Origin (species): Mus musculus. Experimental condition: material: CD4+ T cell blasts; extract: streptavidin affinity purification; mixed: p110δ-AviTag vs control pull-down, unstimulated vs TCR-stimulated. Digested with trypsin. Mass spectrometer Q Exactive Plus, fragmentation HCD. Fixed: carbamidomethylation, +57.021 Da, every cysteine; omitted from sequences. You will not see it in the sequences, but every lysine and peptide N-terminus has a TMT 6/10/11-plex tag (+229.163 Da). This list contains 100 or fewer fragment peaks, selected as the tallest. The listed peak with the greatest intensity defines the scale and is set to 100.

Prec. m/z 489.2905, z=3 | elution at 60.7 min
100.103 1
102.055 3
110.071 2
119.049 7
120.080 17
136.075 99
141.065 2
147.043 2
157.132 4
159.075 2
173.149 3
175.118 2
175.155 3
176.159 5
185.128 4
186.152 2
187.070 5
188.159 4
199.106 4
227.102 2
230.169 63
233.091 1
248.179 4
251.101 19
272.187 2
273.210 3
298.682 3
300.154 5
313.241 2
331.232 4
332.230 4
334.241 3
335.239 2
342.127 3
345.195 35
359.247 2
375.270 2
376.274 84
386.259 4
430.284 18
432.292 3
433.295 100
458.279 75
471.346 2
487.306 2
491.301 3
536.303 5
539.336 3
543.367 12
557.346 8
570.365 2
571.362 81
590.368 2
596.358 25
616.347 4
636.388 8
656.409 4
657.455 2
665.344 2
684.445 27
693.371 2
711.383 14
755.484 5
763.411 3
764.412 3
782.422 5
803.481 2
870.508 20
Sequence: DLILADYGK (prob. 0.99)
Modifications: only the fixed ones
Calculated mass: 1464.8594 Da
Mass error: -6.6 ppm
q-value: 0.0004
Precursor neutral mass: 1464.850 Da
Fragment assignments: {"y2": 433.295, "immonium Y": 136.075, "y1": 376.274, "b3": 571.362, "b2": 458.279, "tag ion": 230.169, "b1": 345.195, "b4": 684.445, "y3": 596.358, "b6": 870.508, "a2": 430.284, "y4": 711.383, "a3": 543.367, "AD internal": 187.070, "b5": 755.484, "LAD internal": 300.154, "y5": 782.422, "LA internal": 185.128, "LA-CO internal": 157.132, "y5-H2O": 764.412, "y3^2+": 298.682, "y4-H2O": 693.371, "y1-NH3": 359.247, "AD-CO internal": 159.075}